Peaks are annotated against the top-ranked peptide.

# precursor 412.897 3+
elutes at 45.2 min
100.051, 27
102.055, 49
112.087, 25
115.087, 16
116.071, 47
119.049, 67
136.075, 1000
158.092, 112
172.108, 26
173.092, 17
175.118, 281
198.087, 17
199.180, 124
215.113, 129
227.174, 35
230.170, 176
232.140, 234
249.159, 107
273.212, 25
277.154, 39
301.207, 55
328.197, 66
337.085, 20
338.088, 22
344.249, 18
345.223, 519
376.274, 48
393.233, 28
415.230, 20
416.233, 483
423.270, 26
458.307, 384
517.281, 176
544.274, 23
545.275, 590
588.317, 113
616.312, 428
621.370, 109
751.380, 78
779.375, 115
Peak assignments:
| m/z | ion |
|---|---|
| 175.12 | y1+ |
| 232.14 | y2+ |
| 345.22 | y3+ |
| 458.31 | y4+ |
| 621.37 | y5+ |
| 301.21 | b1+ |
| 416.23 | b2+ |
| 545.28 | b3+ |
| 616.31 | b4+ |
| 779.38 | b5+ |
| 158.09 | y1-NH3+ |
| 215.11 | y2-NH3+ |
| 328.20 | y3-NH3+ |
| 273.21 | a1+ |
| 517.28 | a3+ |
| 588.32 | a4+ |
| 751.38 | a5+ |
| 199.18 | LI-CO internal |
| 227.17 | LI internal |
| 249.16 | YL-CO internal |
| 277.15 | YL internal |
| 102.06 | immonium E |
| 112.09 | immonium R-NH3 |
| 136.08 | immonium Y |
| 230.17 | intact tag |
Sequences that fit: {"(tmt)-ADEAYLIGR": "almost certain, 99%"}
Modified residues: a TMT 6/10/11-plex tag on the N-terminus; Formula: C52[13C]4H90N13[15N]O17; Calculated mass: 1235.6713 Da; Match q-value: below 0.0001

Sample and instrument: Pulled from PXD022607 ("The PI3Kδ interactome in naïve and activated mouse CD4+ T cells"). The analysed material came from Mus musculus. Recorded for this sample: material: CD4+ T cell blasts; extract: streptavidin affinity purification; mixed: p110δ-AviTag vs control pull-down, unstimulated vs TCR-stimulated. Enzyme: trypsin. Instrument: Q Exactive Plus (fragmentation by HCD).